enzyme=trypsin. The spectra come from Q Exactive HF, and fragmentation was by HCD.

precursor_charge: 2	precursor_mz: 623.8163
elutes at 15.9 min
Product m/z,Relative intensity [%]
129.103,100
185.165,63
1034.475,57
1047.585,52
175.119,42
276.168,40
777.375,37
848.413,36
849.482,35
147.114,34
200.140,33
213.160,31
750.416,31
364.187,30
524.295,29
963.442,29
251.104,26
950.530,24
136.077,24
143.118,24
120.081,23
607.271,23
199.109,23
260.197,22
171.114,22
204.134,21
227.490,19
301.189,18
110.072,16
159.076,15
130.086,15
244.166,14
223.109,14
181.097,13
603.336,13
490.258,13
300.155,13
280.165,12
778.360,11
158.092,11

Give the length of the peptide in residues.
12 residues in total.

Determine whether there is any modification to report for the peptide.
No modifications to list.

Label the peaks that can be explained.
y1-NH3 = 158.092 | y1 = 175.119 | a2 = 185.165 | b2 = 213.160 | y2 = 276.168 | LAD internal = 300.155 | y5 = 607.271 | y7 = 777.375 | y8 = 848.413 | y9 = 963.442 | y10 = 1034.475

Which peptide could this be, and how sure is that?
VLADAGISEDTR
Est. probability: 99%